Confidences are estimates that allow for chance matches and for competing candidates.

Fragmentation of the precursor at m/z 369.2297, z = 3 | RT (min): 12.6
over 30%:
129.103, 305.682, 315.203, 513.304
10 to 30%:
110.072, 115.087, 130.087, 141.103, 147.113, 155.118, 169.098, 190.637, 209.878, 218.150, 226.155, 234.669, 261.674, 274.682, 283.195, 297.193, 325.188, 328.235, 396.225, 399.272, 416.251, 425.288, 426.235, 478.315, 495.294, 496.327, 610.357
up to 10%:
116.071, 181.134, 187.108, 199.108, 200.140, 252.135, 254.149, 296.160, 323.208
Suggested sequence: KKAPAPPTPAK (almost certain)
Calculated monoisotopic mass: 1104.6655 Da; Share of listed intensity explained: 65%; Order not fixed by the main ion series: none
Ion assignments:
* 147.11 = y1
* 218.15 = y2
* 315.20 = y3
* 416.25 = y4
* 513.30 = y5
* 610.36 = y6
* 305.68 = y6²⁺
* 129.10 = b2²⁺
* 328.24 = b3
* 425.29 = b4
* 496.33 = b5
* 297.19 = b6²⁺
* 130.09 = y1-NH3
* 200.14 = y2-H2O
* 495.29 = y5-H2O
* 478.32 = b5-H2O
* 141.10 = internal-AP-CO
* 169.10 = internal-AP
* 199.11 = internal-PT
* 296.16 = internal-PPT

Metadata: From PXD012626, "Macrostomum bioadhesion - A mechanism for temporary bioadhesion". The sample was sourced from Macrostomum lignano. Proteolysis was carried out with Lys-N. The instrument was Q Exactive, and the fragmentation method was HCD.